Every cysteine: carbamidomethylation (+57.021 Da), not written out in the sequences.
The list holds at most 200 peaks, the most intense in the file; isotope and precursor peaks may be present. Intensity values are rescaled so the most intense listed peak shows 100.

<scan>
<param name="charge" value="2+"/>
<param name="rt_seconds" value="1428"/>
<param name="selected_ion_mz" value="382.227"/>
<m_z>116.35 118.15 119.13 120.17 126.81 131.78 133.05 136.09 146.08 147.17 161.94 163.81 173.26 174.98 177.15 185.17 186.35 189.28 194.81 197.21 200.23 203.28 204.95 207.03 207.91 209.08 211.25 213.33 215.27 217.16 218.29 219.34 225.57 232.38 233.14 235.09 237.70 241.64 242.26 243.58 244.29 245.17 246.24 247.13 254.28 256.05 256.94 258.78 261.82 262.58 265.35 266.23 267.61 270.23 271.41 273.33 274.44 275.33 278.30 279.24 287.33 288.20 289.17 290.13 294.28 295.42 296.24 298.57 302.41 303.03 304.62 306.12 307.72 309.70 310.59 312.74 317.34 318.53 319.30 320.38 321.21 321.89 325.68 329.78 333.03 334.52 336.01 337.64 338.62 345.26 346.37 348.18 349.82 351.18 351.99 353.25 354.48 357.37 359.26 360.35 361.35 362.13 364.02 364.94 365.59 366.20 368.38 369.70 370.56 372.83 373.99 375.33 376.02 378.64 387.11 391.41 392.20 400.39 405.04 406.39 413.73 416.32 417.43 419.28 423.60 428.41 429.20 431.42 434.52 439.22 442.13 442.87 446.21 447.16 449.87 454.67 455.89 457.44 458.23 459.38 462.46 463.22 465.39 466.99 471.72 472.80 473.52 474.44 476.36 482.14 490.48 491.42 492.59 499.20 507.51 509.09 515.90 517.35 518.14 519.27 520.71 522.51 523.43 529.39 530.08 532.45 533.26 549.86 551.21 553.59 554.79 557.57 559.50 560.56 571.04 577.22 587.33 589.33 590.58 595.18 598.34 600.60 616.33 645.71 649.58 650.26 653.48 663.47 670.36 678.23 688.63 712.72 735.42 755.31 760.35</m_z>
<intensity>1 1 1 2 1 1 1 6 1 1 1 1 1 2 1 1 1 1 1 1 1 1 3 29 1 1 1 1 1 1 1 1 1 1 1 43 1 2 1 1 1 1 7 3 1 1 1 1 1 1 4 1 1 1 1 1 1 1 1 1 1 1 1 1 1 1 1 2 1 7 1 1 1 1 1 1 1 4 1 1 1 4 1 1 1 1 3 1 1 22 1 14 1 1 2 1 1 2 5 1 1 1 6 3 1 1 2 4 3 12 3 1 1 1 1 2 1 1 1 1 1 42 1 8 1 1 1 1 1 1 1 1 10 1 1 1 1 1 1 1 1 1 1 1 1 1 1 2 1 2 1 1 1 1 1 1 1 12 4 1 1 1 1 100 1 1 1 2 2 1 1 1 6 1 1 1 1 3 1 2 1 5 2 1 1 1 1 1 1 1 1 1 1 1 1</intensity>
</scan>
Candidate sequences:
#1 YALAVAR: firm
Mods: none
Molecular formula: C35H58N10O9
Monoisotopic mass: 762.4388 Da
Matched intensity: 58%
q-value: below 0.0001
Measured neutral mass: 762.439 Da
Residues whose order the peaks leave open: Y1-A2
Peak labels: y2 (246.24), y3 (345.26), y4 (416.32), y5 (529.39), y5^2 (265.35), b2 (235.09), b3 (348.18), b4 (419.28), b6 (589.33), a2 (207.03), y4 isotope (417.43)

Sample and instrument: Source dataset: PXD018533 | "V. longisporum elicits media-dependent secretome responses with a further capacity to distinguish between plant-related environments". The biological source of the sample is Verticillium longisporum. Conditions of this sample: strain: Vl43; material: culture supernatant (exoproteome); medium: simulated xylem medium; time: 4 days in test medium after 4 days pre-culture. Digestion: trypsin. How were the spectra acquired? On LTQ Orbitrap Velos, using CID. The fragment scans are low resolution (about ±0.5 m/z).